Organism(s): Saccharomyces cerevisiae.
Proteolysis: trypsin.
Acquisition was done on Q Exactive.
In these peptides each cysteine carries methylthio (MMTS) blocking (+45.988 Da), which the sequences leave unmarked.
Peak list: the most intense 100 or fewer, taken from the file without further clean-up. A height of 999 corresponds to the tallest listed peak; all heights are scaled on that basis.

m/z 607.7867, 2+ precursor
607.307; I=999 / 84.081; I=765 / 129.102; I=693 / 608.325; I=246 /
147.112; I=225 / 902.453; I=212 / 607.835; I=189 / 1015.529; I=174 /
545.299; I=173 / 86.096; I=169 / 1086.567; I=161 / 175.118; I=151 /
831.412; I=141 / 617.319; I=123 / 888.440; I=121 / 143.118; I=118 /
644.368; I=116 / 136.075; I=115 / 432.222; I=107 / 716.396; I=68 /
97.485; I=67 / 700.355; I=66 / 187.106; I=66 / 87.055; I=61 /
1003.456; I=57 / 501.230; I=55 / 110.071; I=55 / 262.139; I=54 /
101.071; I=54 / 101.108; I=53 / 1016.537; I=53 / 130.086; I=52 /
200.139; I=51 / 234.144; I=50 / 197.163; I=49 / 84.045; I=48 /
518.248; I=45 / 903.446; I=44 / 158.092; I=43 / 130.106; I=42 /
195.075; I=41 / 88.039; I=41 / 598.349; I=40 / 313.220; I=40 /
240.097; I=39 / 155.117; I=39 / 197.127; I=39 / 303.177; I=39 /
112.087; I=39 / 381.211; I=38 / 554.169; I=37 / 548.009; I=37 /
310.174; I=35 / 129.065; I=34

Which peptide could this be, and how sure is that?
#1 NPDDEVIEQR - near certain, 99%

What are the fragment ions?
175.118 y1
303.177 y2
432.222 y3
545.299 y4
644.368 y5
888.440 y7
1003.456 y8
158.092 y1-17
195.075 b2-17
554.169 b5-17
87.055 a1
84.045 immonium E-18
86.096 immonium L/I
88.039 immonium D
101.071 immonium Q
112.087 immonium R-17
Probably co-isolated: KALADVVQQDK, 2+, precursor 607.84. Ions: y1 147.112, b2 200.139, y2 262.139, b3 313.220, b6 598.349, y5 617.319, y7 831.412, y8 902.453, y10 1086.567